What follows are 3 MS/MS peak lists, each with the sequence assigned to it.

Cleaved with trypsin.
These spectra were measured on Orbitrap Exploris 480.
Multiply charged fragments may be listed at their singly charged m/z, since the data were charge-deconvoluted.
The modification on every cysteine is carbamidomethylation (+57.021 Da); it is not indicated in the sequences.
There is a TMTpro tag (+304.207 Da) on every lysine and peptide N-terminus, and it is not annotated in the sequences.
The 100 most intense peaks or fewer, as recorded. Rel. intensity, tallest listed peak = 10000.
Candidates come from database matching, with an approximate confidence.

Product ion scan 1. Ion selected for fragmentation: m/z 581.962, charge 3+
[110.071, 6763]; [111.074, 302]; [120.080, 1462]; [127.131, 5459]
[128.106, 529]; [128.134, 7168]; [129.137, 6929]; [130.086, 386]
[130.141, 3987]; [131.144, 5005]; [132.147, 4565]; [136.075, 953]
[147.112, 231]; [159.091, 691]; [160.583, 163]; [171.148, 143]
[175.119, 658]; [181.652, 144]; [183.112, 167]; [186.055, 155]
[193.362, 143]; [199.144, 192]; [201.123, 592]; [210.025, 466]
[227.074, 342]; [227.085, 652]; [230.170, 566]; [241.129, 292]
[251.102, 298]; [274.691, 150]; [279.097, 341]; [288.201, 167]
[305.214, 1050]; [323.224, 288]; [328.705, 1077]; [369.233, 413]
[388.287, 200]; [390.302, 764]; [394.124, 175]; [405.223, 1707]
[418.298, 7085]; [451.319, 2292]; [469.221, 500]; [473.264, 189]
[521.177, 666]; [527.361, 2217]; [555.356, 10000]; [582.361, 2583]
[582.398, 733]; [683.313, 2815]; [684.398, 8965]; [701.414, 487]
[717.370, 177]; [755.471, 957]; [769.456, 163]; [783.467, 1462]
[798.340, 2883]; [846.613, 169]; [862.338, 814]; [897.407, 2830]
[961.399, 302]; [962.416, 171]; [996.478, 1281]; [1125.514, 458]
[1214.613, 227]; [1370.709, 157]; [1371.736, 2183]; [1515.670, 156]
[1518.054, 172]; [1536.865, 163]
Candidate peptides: {"LHEVVDYDFM[+15.9949]R": "very strong, 99%"}
Assigned peaks:
110.071 Imm-H
111.074 Imm-H M+1
120.080 Imm-F
127.131 reporter
128.134 reporter
129.137 reporter
130.141 reporter
131.144 reporter
132.147 reporter
136.075 Imm-Y
171.148 internal-VV-CO
175.119 y1
199.144 internal-VV
251.102 internal-DY-CO
279.097 internal-DY
305.214 intact tag
390.302 a1
394.124 internal-DYD
405.223 y3-CH4SO
418.298 b1
469.221 y3
527.361 a2
555.356 b2
683.313 y5-CH4SO
684.398 b3
755.471 a4
783.467 b4
798.340 y6-CH4SO
862.338 y6
897.407 y7-CH4SO
961.399 y7
996.478 y8-CH4SO
1125.514 y9-CH4SO

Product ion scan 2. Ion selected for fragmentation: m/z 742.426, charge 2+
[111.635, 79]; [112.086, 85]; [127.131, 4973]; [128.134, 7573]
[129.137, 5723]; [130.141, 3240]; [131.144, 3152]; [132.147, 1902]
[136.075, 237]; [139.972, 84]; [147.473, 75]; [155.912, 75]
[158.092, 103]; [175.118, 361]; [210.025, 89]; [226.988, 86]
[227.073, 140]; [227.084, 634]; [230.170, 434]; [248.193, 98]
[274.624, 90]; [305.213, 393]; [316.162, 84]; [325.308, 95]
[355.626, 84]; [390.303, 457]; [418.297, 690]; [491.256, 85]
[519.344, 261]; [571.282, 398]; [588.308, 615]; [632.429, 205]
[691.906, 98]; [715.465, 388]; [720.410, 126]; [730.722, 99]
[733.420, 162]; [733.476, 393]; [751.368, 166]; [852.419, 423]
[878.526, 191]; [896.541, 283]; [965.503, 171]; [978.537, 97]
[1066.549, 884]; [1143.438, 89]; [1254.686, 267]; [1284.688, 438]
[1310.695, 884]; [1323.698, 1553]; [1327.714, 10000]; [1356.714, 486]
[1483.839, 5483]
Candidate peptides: {"LTITYPASTGR": "very strong, 99%"}
Assigned peaks:
112.086 Imm-R-NH3
127.131 reporter
128.134 reporter
129.137 reporter
130.141 reporter
131.144 reporter
132.147 reporter
136.075 Imm-Y
158.092 y1-NH3
175.118 y1
305.213 intact tag
316.162 y3-NH3
390.303 a1
418.297 b1
491.256 y5
519.344 b2
571.282 y6-NH3
588.308 y6
632.429 b3
715.465 b4-H2O
733.420 precursor-H2O++
733.476 b4
751.368 y7
852.419 y8
878.526 b5-H2O
896.541 b5
965.503 y9
1066.549 y10
1483.839 precursor

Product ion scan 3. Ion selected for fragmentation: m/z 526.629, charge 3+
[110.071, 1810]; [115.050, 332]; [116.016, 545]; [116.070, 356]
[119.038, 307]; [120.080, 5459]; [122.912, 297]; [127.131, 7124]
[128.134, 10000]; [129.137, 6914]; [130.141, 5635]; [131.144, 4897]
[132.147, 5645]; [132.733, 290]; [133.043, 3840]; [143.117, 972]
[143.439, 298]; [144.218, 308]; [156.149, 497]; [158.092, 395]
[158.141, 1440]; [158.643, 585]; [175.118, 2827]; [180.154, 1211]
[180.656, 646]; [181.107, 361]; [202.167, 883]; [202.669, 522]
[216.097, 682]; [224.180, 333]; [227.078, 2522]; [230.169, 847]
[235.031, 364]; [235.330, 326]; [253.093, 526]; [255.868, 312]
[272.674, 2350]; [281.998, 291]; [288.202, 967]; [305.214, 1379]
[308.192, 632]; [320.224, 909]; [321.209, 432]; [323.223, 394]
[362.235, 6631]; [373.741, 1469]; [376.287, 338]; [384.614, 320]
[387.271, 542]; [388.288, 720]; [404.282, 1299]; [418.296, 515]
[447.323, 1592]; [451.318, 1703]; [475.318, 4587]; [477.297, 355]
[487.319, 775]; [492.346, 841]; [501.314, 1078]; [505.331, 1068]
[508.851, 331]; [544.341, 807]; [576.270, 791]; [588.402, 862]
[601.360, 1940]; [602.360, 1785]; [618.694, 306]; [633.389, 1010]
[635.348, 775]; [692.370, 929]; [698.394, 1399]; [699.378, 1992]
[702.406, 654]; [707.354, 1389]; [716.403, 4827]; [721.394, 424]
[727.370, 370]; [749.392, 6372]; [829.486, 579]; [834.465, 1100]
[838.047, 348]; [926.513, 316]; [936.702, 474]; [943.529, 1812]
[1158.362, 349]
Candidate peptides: {"GLCGGLNTNVLR": "very strong, 99%"}
Assigned peaks:
115.050 internal-GG
127.131 reporter
128.134 reporter
129.137 reporter
130.141 reporter
131.144 reporter
132.147 reporter
133.043 Imm-C(cam)
158.092 y1-NH3
175.118 y1
216.097 internal-NT
288.202 y2
305.214 intact tag
362.235 b1
387.271 y3
447.323 a2
475.318 b2
501.314 y4
635.348 b3
692.370 b4
698.394 y6-H2O
699.378 y6-NH3
716.403 y6
721.394 a5
749.392 b5
829.486 y7
943.529 y9